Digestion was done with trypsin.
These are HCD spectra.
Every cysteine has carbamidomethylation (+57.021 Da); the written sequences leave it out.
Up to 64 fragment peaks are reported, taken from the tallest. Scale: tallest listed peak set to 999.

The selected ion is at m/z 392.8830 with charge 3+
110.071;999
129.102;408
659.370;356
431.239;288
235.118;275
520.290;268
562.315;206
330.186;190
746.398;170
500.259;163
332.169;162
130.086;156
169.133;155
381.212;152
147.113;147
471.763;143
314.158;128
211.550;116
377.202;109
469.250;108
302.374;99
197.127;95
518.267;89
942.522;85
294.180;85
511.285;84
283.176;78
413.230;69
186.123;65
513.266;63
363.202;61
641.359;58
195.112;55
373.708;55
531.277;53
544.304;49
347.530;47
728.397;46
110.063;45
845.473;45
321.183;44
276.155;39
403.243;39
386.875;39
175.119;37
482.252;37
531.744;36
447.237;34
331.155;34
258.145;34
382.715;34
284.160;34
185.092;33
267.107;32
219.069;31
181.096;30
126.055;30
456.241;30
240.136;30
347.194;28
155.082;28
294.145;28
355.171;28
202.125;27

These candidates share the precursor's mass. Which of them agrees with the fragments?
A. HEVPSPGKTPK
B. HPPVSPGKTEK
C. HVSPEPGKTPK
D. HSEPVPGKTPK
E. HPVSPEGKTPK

B: HPPVSPGKTEK.

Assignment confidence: almost certain
Identified fragments: 110.07 [Imm-H], 129.10 [y1-18], 130.09 [y1-17], 147.11 [y1], 155.08 [internal-PG], 169.13 [internal-PV-28], 185.09 [internal-SP], 186.12 [internal-GK], 195.11 [internal-PP], 197.13 [internal-PV], 235.12 [b2], 258.15 [y2-18], 276.16 [y2], 283.18 [internal-PGK], 284.16 [internal-PVS], 294.18 [internal-PPV], 314.16 [b3-18], 321.18 [y6-18^2], 330.19 [y6^2], 332.17 [b3], 347.19 [y10^3], 373.71 [y7^2], 377.20 [y3], 381.21 [internal-PPVS], 386.88 [parent-18^3], 403.24 [a4], 413.23 [b4-18], 431.24 [b4], 471.76 [y9^2], 500.26 [b5-18], 511.29 [y10-18^2], 513.27 [internal-PGKTE], 518.27 [b5], 520.29 [y10^2], 544.30 [y5-18], 562.32 [y5], 641.36 [y6-18], 659.37 [y6], 728.40 [y7-18], 746.40 [y7], 845.47 [y8], 942.52 [y9]